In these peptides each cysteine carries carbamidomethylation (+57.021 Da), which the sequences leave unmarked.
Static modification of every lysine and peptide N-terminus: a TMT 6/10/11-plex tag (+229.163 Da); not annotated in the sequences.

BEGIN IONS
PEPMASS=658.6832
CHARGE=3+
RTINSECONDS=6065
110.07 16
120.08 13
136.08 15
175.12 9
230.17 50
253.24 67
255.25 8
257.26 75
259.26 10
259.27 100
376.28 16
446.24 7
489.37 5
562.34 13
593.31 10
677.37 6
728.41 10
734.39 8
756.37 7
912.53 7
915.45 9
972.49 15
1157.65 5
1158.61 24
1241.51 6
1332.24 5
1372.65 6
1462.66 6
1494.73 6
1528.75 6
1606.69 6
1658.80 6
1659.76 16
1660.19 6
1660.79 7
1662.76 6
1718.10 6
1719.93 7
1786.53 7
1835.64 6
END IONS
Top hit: TDFYTGGLRGDGEK (99%)
Elemental formula: C81[13C]8H138N20[15N]2O28; Cleavages seen: 7 of 13; Protein's organism: Mytilus galloprovincialis; Neutral mass: 1973.028 Da; Order not fixed by the main ion series: T1-D2, T5-R9, G12-E13
Fragment assignments:
ion	m/z
imm. F	120.08
imm. Y	136.08
tag ion	230.17
y1	376.28
b2	446.24
y3	562.34
b3	593.31
y4	677.37
y5	734.39
b4	756.37

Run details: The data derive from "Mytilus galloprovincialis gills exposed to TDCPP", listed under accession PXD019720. Derived from Mytilus galloprovincialis. The sample: run type: fraction series; material: gills; mixed conditions: control, solvent control (acetone) and TDCPP 10 µg/L at 7 and 28 days; extract: high pH reversed-phase peptide fraction; fraction: fraction 4. Digested with trypsin. Acquired on LTQ Orbitrap Elite.